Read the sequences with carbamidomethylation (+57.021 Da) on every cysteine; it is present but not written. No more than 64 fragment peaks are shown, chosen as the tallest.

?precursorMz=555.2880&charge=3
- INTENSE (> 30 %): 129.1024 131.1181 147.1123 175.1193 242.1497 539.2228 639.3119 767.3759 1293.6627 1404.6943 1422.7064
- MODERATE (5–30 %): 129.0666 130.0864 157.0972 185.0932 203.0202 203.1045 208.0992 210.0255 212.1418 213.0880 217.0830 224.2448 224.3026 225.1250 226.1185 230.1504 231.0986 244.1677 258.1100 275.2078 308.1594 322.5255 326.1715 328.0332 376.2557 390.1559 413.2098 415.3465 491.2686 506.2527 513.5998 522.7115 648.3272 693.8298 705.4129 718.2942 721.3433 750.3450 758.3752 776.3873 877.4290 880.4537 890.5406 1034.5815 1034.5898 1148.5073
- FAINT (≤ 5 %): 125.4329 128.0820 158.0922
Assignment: LQESGDGSGKESITKK, 0.99
Molecular formula: C68H118N20O28
Calculated monoisotopic mass: 1662.8424 Da
Share of listed intensity explained: 53%
Bond coverage: 7 of 15
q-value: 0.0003
Protein's organism: Saccharomyces cerevisiae
Observed mass: 1662.842 Da
Fragment ions: 129.1024 -> y1-H2O | 130.0864 -> y1-NH3 | 147.1123 -> y1 | 217.0830 -> int(ES) | 225.1250 -> b2-NH3 | 230.1504 -> int(TK) | 242.1497 -> b2 | 258.1100 -> int(QE) | 275.2078 -> y2 | 376.2557 -> y3 | 705.4129 -> y6 | 767.3759 -> y15-NH3++ | 1034.5815 -> y10 | 1293.6627 -> y13 | 1404.6943 -> y14-H2O | 1422.7064 -> y14

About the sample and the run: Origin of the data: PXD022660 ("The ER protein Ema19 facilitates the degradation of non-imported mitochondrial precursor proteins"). Organisms in this study: Chlamydomonas reinhardtii and Saccharomyces cerevisiae. Yeast grown in full glucose medium, glass-bead lysis, GFP-Trap pull-down, on-bead trypsin digest, C18 stage tips; 30 cm C18 column, 90 min gradient, Q Exactive HF, data-dependent top15 HCD. Recorded for this sample: material: cell lysate; medium: full medium with 2% glucose; extract: GFP-Trap co-immunoprecipitation, on-bead tryptic digest. Peptides were generated by digestion with trypsin. Note that the instrument was Q Exactive HF. Peaks come from MaxQuant's processed lists, in which most multiply charged fragments are given as 1+.